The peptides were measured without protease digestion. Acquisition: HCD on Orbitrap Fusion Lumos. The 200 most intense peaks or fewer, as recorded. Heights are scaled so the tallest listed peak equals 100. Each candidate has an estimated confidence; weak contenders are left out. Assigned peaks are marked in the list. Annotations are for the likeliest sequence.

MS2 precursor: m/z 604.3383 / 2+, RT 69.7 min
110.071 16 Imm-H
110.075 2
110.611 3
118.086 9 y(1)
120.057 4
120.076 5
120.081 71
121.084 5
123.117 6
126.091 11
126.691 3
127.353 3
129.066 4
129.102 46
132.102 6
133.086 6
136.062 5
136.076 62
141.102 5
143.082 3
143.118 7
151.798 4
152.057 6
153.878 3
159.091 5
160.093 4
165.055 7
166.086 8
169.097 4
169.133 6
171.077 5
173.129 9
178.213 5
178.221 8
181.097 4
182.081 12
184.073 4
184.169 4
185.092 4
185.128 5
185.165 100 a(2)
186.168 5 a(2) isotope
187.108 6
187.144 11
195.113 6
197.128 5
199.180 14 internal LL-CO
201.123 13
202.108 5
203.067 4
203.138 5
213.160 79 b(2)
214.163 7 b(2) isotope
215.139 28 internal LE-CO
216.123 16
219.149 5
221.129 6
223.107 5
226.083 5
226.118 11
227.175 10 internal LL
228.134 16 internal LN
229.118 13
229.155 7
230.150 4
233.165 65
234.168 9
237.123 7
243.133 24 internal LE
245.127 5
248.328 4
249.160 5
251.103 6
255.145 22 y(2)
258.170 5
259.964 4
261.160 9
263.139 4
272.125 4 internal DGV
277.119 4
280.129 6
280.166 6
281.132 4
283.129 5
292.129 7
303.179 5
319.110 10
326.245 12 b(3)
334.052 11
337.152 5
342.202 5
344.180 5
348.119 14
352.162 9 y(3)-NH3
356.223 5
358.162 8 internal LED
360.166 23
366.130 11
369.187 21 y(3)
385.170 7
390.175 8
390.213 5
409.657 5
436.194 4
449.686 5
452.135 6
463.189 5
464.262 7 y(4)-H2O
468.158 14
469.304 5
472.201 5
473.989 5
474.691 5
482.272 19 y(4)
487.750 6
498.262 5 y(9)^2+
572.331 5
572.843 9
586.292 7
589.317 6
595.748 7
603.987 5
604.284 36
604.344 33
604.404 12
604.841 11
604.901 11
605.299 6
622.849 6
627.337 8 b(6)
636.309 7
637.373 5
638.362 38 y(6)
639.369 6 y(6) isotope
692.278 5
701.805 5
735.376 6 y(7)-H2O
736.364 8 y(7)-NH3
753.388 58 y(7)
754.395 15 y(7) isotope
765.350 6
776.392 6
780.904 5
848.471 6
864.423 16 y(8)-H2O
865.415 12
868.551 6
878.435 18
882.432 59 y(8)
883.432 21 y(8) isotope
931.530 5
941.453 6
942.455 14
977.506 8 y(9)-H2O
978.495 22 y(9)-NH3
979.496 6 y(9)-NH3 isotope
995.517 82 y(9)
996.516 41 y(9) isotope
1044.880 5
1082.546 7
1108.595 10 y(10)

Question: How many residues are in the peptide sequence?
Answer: Residue count: 11.

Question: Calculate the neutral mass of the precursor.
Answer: By the relation M = (m/z − 1.00728) × 2, M is 1206.662 Da.

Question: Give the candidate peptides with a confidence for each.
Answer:
  VLLEDGVLNHV	99%

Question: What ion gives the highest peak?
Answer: What appears at m/z 185.165 is a(2), namely the first 2 residues (VL), charge 1+, minus CO.